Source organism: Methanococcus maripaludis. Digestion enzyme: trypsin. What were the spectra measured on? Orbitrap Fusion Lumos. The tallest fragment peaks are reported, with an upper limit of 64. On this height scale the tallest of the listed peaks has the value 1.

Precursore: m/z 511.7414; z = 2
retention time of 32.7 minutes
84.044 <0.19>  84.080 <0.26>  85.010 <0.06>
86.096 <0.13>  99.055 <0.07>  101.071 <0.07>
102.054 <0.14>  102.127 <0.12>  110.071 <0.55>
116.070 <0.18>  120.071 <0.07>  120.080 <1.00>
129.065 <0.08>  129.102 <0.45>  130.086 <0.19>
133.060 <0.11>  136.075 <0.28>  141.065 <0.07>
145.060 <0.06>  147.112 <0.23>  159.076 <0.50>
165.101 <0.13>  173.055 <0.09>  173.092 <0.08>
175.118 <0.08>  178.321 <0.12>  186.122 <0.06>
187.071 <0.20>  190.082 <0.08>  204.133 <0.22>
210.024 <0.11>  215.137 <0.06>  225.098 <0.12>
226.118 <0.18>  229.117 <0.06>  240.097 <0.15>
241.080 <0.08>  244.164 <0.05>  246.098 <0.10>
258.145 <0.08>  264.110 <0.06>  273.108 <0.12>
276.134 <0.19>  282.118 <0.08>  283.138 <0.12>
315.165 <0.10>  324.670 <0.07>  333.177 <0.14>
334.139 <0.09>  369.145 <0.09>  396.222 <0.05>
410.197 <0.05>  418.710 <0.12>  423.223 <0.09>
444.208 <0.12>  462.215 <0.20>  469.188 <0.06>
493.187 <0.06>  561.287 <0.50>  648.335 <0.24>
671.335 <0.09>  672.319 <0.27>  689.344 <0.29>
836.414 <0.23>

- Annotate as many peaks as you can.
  {"147.112": "y1", "204.133": "y2", "333.177": "y3", "462.215": "y4", "561.287": "y5", "689.344": "y6", "836.414": "y7", "418.710": "y7^2", "187.071": "b2", "334.139": "b3", "129.102": "y1-H2O", "130.086": "y1-NH3", "186.122": "y2-H2O", "315.165": "y3-H2O", "444.208": "y4-H2O", "671.335": "y6-H2O", "672.319": "y6-NH3", "410.197": "y7-NH3^2", "159.076": "a2", "229.117": "internal VE", "276.134": "internal FQ", "84.044": "E-H2O immonium", "84.080": "K-NH3 immonium", "101.071": "Q immonium", "102.054": "E immonium", "120.080": "F immonium"}

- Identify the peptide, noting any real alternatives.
  DAFQVEEGK
ID confidence: 99%